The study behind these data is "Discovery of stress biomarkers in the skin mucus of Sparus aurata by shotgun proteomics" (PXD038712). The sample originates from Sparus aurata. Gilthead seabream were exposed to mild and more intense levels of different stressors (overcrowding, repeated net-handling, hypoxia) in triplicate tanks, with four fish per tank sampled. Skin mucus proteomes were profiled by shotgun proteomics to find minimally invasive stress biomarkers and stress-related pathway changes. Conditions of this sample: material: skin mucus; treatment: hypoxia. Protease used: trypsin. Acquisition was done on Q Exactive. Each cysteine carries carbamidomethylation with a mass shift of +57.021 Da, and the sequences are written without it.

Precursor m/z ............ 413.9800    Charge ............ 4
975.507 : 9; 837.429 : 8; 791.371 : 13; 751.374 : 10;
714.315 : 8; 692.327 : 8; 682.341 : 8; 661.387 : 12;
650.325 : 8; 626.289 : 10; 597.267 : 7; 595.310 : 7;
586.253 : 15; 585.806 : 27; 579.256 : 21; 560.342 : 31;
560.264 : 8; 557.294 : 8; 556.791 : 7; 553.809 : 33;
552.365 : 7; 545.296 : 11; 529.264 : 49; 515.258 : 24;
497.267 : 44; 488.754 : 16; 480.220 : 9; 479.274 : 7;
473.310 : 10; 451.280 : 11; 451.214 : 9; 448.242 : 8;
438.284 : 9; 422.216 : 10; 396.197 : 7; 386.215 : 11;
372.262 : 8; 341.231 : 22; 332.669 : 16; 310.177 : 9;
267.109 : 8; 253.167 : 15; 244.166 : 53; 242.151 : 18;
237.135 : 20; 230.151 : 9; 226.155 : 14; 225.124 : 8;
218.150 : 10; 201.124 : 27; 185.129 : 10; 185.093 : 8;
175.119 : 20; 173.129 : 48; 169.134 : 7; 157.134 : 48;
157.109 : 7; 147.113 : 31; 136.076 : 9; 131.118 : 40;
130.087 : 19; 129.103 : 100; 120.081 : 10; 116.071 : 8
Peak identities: 129.103 -> y1-H2O | 244.166 -> y2 | 560.342 -> y5 | 147.113 -> y1 | 130.087 -> y1-NH3 | 242.151 -> b2 | 226.155 -> y2-H2O | 661.387 -> y6 | 473.310 -> y4 | 975.507 -> y9 | 372.262 -> y3 | 225.124 -> b2-NH3 | 557.294 -> y10++ M+1 | 556.791 -> y10++
Best candidate: LQTVVHENATSTKPK
Conf.: 0.99
Molecular formula: C71H121N21O24
Calculated mass: 1651.8893 Da
Explained intensity: 30%
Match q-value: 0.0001
Observed mass: 1651.891 Da